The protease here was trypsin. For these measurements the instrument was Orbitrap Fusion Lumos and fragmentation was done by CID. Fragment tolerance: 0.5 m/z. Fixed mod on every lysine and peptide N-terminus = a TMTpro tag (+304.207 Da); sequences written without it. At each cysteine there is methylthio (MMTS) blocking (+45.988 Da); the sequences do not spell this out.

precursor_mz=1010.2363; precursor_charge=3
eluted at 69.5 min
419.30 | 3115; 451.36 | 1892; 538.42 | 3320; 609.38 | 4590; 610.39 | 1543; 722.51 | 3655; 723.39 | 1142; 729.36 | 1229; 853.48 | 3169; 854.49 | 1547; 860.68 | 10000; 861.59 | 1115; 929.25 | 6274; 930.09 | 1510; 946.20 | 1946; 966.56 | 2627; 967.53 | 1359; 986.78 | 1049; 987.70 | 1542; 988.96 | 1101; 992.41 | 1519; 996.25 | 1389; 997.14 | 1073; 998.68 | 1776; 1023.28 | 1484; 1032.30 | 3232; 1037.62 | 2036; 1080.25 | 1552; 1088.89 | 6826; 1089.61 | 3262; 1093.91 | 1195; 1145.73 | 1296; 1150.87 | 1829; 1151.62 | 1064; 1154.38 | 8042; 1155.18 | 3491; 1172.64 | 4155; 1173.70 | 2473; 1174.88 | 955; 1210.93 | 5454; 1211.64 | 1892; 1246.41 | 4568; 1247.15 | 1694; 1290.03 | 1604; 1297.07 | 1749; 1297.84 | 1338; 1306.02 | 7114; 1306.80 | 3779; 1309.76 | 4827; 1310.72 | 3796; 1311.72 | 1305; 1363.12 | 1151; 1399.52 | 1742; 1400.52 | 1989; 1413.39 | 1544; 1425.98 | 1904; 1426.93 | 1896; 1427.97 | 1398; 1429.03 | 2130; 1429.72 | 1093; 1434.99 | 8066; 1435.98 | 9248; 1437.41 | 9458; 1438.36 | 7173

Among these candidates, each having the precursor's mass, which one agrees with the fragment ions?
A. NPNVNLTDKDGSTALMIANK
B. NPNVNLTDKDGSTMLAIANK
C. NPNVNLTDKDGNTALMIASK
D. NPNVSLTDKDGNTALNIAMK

Chosen: C (NPNVNLTDKDGNTALMIASK).

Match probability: 99%
Peak identities:
419.30 b1+
451.36 y1+
538.42 y2+
609.38 y3+
610.39 y3+ iso1
722.51 y4+
723.39 y4+ iso1
729.36 b4+
853.48 y5+
854.49 y5+ iso1
860.68 b10++
929.25 y12++
946.20 b12++
966.56 y6+
967.53 y6+ iso1
986.78 y13++
987.70 b13-H2O++
1023.28 b14-H2O++
1032.30 b14++
1037.62 y7+
1088.89 b15++
1093.91 y15++
1150.87 y16++
1154.38 b16++
1172.64 b8+
1173.70 b8+ iso1
1210.93 b17++
1246.41 b18++
1290.03 b19++
1306.02 y19++
1309.76 y10+
1310.72 y10+ iso1